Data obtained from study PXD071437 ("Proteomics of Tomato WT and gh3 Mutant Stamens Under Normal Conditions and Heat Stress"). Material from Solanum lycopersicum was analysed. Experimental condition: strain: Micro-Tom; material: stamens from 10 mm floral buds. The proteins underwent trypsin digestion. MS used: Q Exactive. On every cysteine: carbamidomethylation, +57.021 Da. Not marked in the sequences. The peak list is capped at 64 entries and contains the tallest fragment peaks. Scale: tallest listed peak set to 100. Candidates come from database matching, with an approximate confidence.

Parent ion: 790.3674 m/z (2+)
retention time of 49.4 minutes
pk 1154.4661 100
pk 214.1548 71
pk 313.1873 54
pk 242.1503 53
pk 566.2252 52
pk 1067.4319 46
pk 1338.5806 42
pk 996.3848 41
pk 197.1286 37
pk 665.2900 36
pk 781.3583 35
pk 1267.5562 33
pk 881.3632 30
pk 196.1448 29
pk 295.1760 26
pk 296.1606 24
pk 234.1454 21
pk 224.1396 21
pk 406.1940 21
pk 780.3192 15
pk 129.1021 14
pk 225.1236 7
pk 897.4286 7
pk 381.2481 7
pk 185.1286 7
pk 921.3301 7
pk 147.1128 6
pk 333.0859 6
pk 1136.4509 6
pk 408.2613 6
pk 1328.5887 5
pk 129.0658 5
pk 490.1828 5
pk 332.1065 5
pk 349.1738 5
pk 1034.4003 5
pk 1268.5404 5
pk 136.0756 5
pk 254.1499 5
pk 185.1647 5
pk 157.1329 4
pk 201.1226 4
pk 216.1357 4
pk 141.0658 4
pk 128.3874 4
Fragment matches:
  147.11 y1
  234.15 y2
  349.17 y3
  406.19 y4
  566.23 y5
  665.29 y6
  780.32 y7
  881.36 y8
  996.38 y9
  1067.43 y10
  1154.47 y11
  1267.56 y12
  1338.58 y13
  242.15 b2
  313.19 b3
  129.10 y1-18
  216.14 y2-18
  490.18 y9-17^2
  1136.45 y11-18
  224.14 b2-18
  225.12 b2-17
  295.18 b3-18
  296.16 b3-17
  408.26 b4-18
  897.43 b9-18
  1328.59 b13-18
  214.15 a2
  781.36 p-18^2
  157.13 int(LA-28)
  185.13 int(LA)
  201.12 int(LS)
  332.11 int(DTD)
  333.09 int(CGD)
Matches:
* QLALSADTDVCGDSK | firm, 99%
PTMs: only the fixed ones
Calculated monoisotopic mass: 1578.7196 Da
Precursor error: +0.4 ppm
Bonds covered: 13 of 14
Organism: Solanum lycopersicum
Order not fixed by the main ion series: Q1-L2